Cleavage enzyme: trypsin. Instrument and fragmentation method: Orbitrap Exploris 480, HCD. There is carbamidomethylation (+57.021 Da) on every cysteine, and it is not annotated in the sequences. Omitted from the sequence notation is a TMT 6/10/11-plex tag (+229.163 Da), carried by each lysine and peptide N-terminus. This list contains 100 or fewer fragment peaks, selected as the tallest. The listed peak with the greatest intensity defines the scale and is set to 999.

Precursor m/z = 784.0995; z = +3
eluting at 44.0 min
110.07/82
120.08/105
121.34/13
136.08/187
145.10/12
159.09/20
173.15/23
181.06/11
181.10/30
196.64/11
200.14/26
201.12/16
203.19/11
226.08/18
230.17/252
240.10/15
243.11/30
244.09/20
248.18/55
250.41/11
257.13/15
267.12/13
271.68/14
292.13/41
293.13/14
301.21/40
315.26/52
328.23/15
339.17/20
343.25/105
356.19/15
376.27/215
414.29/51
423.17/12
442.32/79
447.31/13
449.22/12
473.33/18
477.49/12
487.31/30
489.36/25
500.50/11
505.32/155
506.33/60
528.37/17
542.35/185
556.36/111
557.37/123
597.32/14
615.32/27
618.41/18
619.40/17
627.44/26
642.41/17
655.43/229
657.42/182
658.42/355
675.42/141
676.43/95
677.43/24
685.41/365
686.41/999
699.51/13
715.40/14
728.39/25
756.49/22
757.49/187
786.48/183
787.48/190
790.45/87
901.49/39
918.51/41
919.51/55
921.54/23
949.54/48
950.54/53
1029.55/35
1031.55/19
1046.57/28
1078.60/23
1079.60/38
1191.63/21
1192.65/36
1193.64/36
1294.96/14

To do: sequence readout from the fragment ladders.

The neutral mass of the precursor (m/z 784.0995, 3+) is 2349.277 Da.

The y ladder begins at 19.018 (water plus a proton) and is read from the C-terminus:
y1 376.27: +357.25 = K(+229.16)
y2 505.32: +129.05 = E
y3 618.41: +113.09 = L/I
y4 675.42: +57.01 = G
y5 790.45: +115.03 = D
y6 918.51: +128.06 = Q
y7 1046.57: +128.06 = Q
Gap from the last y ion to MH+: 1303.71 = residues not identified by this step

From a start of one proton (1.007), the b ions read from the N-terminal end:
b1 301.21: +300.20 = A with the terminal +229.16
b2 414.29: +113.08 = L/I
b3 542.35: +128.06 = Q
b4 655.43: +113.08 = L/I
b5 786.48: +131.05 = M
b6 949.54: +163.06 = Y
b8 1191.63: +242.09 = a gap that fits N + Q (order open)

Between the cleavages of b 1191.63 and y 1046.57, by the precursor mass: 113.09 = L/I

The steps fix ALQLMY<gap 242.09>LQQDGLEK, where a mass stands for residues that they leave open. Read L as L or I.

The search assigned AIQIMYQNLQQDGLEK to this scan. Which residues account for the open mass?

QN weighs 242.102, for the gap of 242.09.
The whole peptide comes to 2349.277 Da, against 2349.277 measured.

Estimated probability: 99%
Identified fragments:
* 376.27 = y1 +K
* 505.32 = y2 +E
* 618.41 = y3 +L
* 675.42 = y4 +G
* 790.45 = y5 +D
* 918.51 = y6 +Q
* 1046.57 = y7 +Q
* 301.21 = b1 +A
* 414.29 = b2 +I
* 542.35 = b3 +Q
* 655.43 = b4 +I
* 786.48 = b5 +M
* 949.54 = b6 +Y
* 1191.63 = b8 +QN
* 487.31 = y2-H2O
* 657.42 = y4-H2O
* 901.49 = y6-NH3
* 1029.55 = y7-NH3
* 921.54 = a6
* 356.19 = internal QNL
* 423.17 = internal MYQ
* 136.08 = imm. Y
* 230.17 = intact tag
* 950.54 = b6 isotope